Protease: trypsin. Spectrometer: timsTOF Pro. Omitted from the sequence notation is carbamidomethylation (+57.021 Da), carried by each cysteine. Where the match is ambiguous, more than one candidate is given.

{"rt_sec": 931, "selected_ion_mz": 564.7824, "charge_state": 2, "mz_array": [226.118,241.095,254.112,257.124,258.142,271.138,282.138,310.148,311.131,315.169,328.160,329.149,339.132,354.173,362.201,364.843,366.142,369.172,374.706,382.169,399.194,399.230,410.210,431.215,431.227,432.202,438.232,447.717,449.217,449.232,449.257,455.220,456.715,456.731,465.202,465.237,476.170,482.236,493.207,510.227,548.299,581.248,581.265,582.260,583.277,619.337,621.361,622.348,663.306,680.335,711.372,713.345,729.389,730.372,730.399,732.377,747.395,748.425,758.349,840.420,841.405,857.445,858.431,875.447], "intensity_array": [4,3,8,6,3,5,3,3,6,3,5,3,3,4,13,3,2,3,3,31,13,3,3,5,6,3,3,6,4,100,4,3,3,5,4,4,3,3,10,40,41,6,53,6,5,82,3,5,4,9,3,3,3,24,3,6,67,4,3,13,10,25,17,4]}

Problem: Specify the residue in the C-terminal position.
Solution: Lysine [K].

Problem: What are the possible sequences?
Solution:
1. (pyro)-QAAQQAVSSQK (almost certain)

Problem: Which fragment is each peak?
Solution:
226.118 a3
254.112 b3
257.124 internal-QQ
258.142 y2-NH3
271.138 internal-AAQ
328.160 internal-AQQ
354.173 a4
362.201 y3
382.169 b4
399.194 internal-AAQQ
431.227 y4-H2O
432.202 y4-NH3
438.232 y8 2+
449.232 y4
465.237 y9-NH3 2+
482.236 a5
510.227 b5
548.299 y5
581.265 b6
619.337 y6
663.306 b7-NH3
680.335 b7
729.389 y7-H2O
730.372 y7-NH3
747.395 y7
857.445 y8-H2O
858.431 y8-NH3
875.447 y8

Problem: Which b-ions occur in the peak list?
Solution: b3, b4, b5, b6 and b7.

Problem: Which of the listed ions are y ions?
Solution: y3, y4, y5, y6, y7 and y8.